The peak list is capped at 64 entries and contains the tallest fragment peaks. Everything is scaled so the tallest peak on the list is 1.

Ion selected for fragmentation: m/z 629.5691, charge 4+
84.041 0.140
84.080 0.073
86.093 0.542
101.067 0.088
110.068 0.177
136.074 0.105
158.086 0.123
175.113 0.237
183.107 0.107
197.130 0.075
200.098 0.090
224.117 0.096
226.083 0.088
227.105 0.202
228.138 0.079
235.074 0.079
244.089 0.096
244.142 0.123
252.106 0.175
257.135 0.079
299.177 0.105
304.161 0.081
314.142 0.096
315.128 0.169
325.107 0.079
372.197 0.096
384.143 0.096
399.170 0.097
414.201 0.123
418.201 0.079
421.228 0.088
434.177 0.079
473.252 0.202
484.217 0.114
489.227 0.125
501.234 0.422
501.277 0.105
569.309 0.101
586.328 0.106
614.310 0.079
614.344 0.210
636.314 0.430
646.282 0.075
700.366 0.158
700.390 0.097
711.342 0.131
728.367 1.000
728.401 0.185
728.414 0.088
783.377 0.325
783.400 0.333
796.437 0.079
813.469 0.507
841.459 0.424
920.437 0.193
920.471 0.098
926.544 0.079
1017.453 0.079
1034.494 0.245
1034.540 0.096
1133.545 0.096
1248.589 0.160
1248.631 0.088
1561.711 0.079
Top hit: SRQELNLLNAQDVNHFFANER
How sure: near certain
Modified residues: none; Chemical formula: C108H167N35O35; Error: +4.3 ppm; Share of listed intensity explained: 43%; Bond coverage: 14 of 20; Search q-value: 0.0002; Measured neutral mass: 2514.247 Da; Residues whose order the peaks leave open: S1-R2, L5-N6, N9-Q11, F17-A18, E20-R21
Peak annotations: y2 304.16, y3 418.20, y5 636.31, y6 783.38, y7 920.44, y8 1034.49, y9 1133.55, y10 1248.59, y13 1561.71, b2 244.14, b3 372.20, b4 501.23, b6 728.37, b7 841.46, b7++ 421.23, y8-NH3 1017.45, b4-NH3 484.22, b6-NH3 711.34, internal-AQD 315.13, internal-AQDV 414.20

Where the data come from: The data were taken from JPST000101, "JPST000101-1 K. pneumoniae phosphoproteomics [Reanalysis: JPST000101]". Taxon: Klebsiella pneumoniae. The sample: extract: phosphopeptide enrichment. Protein digestion was performed with trypsin. MS used: TripleTOF 5600.